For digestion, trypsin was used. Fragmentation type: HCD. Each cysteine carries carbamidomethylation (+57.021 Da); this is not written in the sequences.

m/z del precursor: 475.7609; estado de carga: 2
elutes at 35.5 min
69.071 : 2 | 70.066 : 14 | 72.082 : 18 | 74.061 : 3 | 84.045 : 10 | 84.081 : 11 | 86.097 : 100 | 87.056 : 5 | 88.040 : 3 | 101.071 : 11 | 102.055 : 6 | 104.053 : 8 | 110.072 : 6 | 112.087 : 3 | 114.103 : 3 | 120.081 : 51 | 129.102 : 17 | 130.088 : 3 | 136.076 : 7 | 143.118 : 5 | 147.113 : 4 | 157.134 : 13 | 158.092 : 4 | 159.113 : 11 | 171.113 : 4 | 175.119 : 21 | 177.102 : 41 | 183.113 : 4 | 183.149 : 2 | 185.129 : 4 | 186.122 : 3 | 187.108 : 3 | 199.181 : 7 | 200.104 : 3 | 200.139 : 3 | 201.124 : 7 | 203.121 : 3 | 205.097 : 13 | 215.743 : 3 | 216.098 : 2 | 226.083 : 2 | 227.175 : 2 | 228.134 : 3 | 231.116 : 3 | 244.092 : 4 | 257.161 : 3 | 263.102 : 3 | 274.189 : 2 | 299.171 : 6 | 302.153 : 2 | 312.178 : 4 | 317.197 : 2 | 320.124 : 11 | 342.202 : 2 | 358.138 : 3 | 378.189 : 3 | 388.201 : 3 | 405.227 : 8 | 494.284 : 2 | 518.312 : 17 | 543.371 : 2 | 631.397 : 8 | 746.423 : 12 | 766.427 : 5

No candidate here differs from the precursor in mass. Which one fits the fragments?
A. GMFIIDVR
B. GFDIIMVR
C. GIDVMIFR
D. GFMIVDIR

GFDIIMVR, candidate B.

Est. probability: 99%
Matched peaks:
- y1, 175.12
- y2, 274.19
- y3, 405.23
- y4, 518.31
- y5, 631.40
- y6, 746.42
- b2, 205.10
- b3, 320.12
- y1-NH3, 158.09
- y2-NH3, 257.16
- y3-NH3, 388.20
- a2, 177.10
- internal II-CO, 199.18
- internal MV-CO, 203.12
- internal II, 227.18
- internal MV, 231.12
- internal FD, 263.10
- internal DII, 342.20
- V immonium, 72.08
- L/I immonium, 86.10
- D immonium, 88.04
- M immonium, 104.05
- R-NH3 immonium, 112.09
- F immonium, 120.08